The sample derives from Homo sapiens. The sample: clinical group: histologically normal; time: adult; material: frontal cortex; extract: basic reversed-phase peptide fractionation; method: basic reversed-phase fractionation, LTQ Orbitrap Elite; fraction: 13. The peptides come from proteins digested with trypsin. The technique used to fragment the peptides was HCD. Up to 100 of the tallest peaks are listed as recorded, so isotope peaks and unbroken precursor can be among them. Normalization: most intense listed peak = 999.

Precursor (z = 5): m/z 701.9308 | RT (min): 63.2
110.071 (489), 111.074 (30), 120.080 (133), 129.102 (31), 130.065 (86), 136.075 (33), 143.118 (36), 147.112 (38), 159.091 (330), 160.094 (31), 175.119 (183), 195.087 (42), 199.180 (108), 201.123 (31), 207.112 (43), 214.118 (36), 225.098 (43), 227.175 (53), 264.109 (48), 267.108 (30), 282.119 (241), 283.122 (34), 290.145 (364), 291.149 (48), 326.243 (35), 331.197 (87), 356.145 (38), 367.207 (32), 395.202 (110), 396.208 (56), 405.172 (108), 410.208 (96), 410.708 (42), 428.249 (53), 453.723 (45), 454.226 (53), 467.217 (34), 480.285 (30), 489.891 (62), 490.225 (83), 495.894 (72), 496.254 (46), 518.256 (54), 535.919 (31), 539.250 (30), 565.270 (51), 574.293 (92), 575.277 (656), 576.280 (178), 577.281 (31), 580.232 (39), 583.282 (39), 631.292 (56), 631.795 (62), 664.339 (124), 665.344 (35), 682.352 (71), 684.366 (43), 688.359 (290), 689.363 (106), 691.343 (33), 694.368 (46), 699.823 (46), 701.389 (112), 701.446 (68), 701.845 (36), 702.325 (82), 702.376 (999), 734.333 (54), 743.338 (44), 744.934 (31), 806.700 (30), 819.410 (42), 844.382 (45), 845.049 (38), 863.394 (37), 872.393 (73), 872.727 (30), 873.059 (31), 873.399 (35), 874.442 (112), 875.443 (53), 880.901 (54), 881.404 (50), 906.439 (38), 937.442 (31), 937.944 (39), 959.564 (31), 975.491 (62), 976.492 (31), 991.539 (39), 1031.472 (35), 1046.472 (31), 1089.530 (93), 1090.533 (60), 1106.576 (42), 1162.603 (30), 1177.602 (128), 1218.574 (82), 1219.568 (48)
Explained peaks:
  175.119 y1 +R
  290.145 y2 +D
  405.172 y3 +N[+0.9840]
  518.256 y4 +L
  575.277 y5 +G
  688.359 y6 +I
  874.442 y7 +W
  975.491 y8 +T
  1089.530 y9 +N
  1218.574 y10 +E
  880.901 y15 2+
  937.442 y16 2+ +I
  282.119 b3 +SGH
  395.202 b4 +L
  496.254 b5 +T
  583.282 b6 +S
  682.352 b7 +V
  819.410 b8 +H
  410.208 b8 2+
  906.439 b9 +S
  453.723 b9 2+
  631.292 b12 2+ +PEE
  699.823 b13 2+ +H
  743.338 b14 2+ +S
  495.894 b14 3+
  844.382 b23 3+
  872.393 y15-NH3 2+
  264.109 b3-H2O
  565.270 b6-H2O
  664.339 b7-H2O
  734.333 b14-H2O 2+
  367.207 a4
  195.087 int(GH)
  225.098 int(HS)
  267.108 int(EH)
  356.145 int(PEE)
  580.232 int(PEEHS)
  110.071 Imm-H
  120.080 Imm-F
  159.091 Imm-W
  111.074 Imm-H 13C
  160.094 Imm-W 13C
  283.122 b3 13C
  291.149 y2 13C
  396.208 b4 13C
  410.708 b8 2+ 13C
  576.280 y5 13C
  577.281 y5 13C2
  631.795 b12 2+ 13C
  665.344 b7-H2O 13C
  689.363 y6 13C
  875.443 y7 13C
  881.404 y15 2+ 13C
  937.944 y16 2+ 13C
  976.492 y8 13C
  1090.533 y9 13C
  1219.568 y10 13C
Peptide call: SGHLTSVHSPEEHSFINSFGHENTWIGLN[+0.9840]DR
Posterior probability: 99%
Calculated mass: 3504.6083 Da; Explained intensity: 64%; Backbone bonds with an ion: 22 of 30; Protein match: Neurocan core protein (NCAN, O14594); Location: 1120-1150; Organism: Homo sapiens; Precursor neutral mass: 3504.618 Da